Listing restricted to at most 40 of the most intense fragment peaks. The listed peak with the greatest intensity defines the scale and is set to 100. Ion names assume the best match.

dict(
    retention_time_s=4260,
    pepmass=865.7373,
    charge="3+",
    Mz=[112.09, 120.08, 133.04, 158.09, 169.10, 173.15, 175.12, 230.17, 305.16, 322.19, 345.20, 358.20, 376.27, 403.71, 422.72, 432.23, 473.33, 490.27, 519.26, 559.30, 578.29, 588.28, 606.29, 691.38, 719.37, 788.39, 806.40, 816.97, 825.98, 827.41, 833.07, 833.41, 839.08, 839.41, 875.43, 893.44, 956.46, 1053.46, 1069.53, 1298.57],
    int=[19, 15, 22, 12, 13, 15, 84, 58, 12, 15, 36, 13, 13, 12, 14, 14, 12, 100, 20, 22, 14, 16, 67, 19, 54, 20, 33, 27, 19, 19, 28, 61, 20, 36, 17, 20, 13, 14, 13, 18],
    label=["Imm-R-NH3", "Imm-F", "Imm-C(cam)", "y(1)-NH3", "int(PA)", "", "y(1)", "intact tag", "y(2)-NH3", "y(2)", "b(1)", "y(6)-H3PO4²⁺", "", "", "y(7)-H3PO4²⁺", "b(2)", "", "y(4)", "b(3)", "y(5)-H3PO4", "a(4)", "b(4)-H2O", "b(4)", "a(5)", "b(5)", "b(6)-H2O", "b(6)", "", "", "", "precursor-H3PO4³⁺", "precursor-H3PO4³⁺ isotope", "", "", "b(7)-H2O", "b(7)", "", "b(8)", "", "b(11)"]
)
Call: [TMT6plex]-DSSSLSSC[Carbamidomethyl]TSGILEERS[Phospho]PAFR - firm
Modified residues: a TMT 6/10/11-plex tag on the N-terminus, carbamidomethylation on C8 and phosphorylation on S17
Chemical formula: C101[13C]4H173N29[15N]O42PS
Monoisotopic mass: 2594.1887 Da
Bond coverage: 12 of 20

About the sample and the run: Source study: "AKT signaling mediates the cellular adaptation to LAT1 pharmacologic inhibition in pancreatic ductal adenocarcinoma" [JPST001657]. The sample comes from Homo sapiens. Proteolytic enzyme: trypsin. Acquisition instrument: Q Exactive.